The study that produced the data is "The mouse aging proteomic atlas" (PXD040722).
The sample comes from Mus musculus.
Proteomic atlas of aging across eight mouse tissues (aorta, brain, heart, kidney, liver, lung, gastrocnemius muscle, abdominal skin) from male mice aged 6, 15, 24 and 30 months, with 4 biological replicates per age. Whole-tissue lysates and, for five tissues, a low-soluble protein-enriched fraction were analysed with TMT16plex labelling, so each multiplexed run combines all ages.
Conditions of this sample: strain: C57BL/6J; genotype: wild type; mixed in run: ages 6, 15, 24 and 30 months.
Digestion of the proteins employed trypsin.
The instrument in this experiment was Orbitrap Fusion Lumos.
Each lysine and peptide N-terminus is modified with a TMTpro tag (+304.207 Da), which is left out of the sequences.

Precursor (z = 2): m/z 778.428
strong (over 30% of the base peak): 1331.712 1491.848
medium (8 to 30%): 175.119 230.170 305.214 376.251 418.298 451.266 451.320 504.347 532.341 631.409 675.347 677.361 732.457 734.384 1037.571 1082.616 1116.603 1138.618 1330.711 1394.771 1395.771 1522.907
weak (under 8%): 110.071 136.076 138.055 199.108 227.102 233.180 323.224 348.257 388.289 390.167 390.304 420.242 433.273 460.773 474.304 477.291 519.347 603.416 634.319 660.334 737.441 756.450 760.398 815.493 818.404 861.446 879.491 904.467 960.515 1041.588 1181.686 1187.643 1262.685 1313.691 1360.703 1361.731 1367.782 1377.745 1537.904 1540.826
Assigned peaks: y1 +R = 175.119, y3 +YL = 451.266, y5 +PE = 677.361, b1 +A = 376.251, b2 +G = 433.273, b3 +V = 532.341, b4 +V = 631.409, b5 +T = 732.457, b6 +M[+15.9949] = 879.491, y5-NH3 = 660.334, y6-CH4SO = 760.398, y7-CH4SO = 861.446, y8-CH4SO = 960.515, y10-CH4SO = 1116.603, b6-CH4SO = 815.493, b8-CH4SO = 1041.588, a1 = 348.257, a3 = 504.347, a4 = 603.416, internal-PEY = 390.167, imm(Y) = 136.076, cleaved tag = 305.214
Peptide: AGVVTM[+15.9949]PEYLR
Match confidence: near certain, 99%
Formula: C63[13C]7H115N15[15N]2O20S
Calculated monoisotopic mass: 1554.8401 Da
Share of listed intensity explained: 30%
Protein match: Sodium/glucose cotransporter 1 (Slc5a1, Q8C3K6)
Protein's organism: Mus musculus
Observed mass: 1554.841 Da